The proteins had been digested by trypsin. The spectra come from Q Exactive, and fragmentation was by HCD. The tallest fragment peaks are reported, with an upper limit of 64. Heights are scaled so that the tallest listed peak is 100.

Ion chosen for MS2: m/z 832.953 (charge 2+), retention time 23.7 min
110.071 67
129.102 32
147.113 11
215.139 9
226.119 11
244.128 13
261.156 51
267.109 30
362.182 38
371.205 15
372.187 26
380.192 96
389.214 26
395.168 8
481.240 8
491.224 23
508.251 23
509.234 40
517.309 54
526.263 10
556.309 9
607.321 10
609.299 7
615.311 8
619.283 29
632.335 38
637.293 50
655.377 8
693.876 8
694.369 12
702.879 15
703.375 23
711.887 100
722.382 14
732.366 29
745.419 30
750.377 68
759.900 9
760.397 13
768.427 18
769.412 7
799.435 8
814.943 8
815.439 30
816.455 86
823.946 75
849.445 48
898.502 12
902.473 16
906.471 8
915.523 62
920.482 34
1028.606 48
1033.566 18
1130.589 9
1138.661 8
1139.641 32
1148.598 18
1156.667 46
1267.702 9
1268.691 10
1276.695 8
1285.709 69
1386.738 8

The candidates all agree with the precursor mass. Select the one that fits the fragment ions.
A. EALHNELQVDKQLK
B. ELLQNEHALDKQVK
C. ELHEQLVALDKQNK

Answer: C

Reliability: 99%
Labelled peaks: immonium H 110.07; y1-H2O 129.10; y1 147.11; a2 215.14; y2-NH3 244.13; y2 261.16; internal HE 267.11; b3-H2O 362.18; y3-H2O 371.21; y3-NH3 372.19; b3 380.19; y3 389.21; internal HEQ 395.17; a4 481.24; b4-H2O 491.22; internal LHEQ 508.25; b4 509.23; y4 517.31; a5 609.30; y5-NH3 615.31; b5-H2O 619.28; y5 632.34; b5 637.29; b12-H2O++ 693.88; b12-NH3++ 694.37; b12++ 702.88; y12-NH3++ 703.38; y12++ 711.89; a6 722.38; b6-H2O 732.37; y6 745.42; b6 750.38; b13++ 759.90; b13++ iso1 760.40; y13++ 768.43; y7-NH3 799.44; y7 816.46; p-H2O++ 823.95; b7 849.45; y8-NH3 898.50; b8-H2O 902.47; y8 915.52; b8 920.48; y9 1028.61; b9 1033.57; b10-H2O 1130.59; y10-H2O 1138.66; y10-NH3 1139.64; b10 1148.60; y10 1156.67; y11-H2O 1267.70; y11-NH3 1268.69; b11 1276.70; y11 1285.71; b12-H2O 1386.74